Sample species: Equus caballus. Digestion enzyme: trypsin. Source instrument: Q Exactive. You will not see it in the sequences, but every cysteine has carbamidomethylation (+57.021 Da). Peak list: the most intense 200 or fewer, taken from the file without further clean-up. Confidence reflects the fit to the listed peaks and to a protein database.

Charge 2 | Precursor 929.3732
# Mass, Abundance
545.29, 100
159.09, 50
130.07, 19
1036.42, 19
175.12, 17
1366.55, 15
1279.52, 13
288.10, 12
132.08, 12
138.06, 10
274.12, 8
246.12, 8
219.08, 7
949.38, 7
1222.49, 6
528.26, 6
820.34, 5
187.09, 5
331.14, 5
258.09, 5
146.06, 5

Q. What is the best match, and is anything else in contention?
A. {"MSSWSGWSECDPCLR": "very strong"}

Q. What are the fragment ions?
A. {"159.09": "immonium W", "175.12": "y1", "219.08": "b2", "246.12": "int SW-CO", "258.09": "int PC", "274.12": "int SW", "288.10": "b3-H2O", "331.14": "int WSG", "528.26": "y4-NH3", "545.29": "y4", "820.34": "y6", "949.38": "y7", "1036.42": "y8", "1222.49": "y9", "1279.52": "y10", "1366.55": "y11"}

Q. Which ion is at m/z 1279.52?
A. The signal at m/z 1279.52 is annotated y10: the last 10 residues (GWSECDPCLR), charge 1+.

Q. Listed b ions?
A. b2.

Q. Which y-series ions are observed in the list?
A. y1, y4, y6, y7, y8, y9, y10 and y11.